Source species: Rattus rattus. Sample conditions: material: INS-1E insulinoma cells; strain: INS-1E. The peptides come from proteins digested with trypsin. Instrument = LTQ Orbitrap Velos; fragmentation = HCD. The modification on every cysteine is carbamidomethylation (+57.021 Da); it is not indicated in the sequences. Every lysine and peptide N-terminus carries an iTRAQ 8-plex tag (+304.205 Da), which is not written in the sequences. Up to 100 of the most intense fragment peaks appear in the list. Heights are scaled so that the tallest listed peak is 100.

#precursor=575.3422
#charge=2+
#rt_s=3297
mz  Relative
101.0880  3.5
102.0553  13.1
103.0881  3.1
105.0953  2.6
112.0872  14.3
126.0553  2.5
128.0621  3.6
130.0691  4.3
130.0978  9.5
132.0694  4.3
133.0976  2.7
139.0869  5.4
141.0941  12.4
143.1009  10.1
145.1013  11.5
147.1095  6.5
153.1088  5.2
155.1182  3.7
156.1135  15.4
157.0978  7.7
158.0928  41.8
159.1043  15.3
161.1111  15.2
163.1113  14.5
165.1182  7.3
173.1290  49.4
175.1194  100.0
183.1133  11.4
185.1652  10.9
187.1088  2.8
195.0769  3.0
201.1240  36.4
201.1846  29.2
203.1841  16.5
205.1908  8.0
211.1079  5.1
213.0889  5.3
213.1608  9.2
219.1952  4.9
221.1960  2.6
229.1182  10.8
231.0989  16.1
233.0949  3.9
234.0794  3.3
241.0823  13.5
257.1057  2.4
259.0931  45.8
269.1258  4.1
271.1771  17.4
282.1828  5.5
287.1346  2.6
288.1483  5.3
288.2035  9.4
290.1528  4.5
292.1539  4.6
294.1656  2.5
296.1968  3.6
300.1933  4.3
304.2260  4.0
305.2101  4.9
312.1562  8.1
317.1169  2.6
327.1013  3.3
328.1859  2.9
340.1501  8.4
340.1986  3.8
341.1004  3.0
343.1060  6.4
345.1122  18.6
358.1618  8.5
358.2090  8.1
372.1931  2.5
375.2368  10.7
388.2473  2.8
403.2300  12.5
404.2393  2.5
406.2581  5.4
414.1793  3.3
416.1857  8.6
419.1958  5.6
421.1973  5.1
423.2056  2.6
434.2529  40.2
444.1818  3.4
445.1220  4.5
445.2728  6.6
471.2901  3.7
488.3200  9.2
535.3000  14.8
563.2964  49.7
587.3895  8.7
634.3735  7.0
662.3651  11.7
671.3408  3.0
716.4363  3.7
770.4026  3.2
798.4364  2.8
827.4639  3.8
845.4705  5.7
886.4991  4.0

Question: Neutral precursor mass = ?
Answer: Evaluating 2 × (m/z − 1.00728) gives 1148.670 Da.

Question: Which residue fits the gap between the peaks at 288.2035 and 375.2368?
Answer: A gap of 87.0333 fits serine (S), residue mass 87.0320.

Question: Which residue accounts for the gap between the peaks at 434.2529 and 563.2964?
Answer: It works out to 129.0435, which fits glutamate (E) (residue mass 129.0426).

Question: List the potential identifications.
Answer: EEVLSLR
Confidence: confident, 99%

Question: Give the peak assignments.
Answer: y1 at 175.1194 | y2 at 288.2035 | y3 at 375.2368 | y4 at 488.3200 | y5 at 587.3895 | y6 at 716.4363 | b1 at 434.2529 | b2 at 563.2964 | b3 at 662.3651 | y1-NH3 at 158.0928 | y2-NH3 at 271.1771 | y3-NH3 at 358.2090 | y4-NH3 at 471.2901 | a1 at 406.2581 | a2 at 535.3000 | a3 at 634.3735 | internal-VLS-H2O at 282.1828 | internal-VLS at 300.1933 | imm E at 102.0553 | imm R-NH3 at 112.0872 | tag ion at 305.2101

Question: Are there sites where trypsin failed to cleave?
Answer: None were missed.

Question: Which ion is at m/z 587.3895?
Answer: The peak at m/z 587.3895 is assigned to y5, which represents the last 5 residues (VLSLR), charge 1+.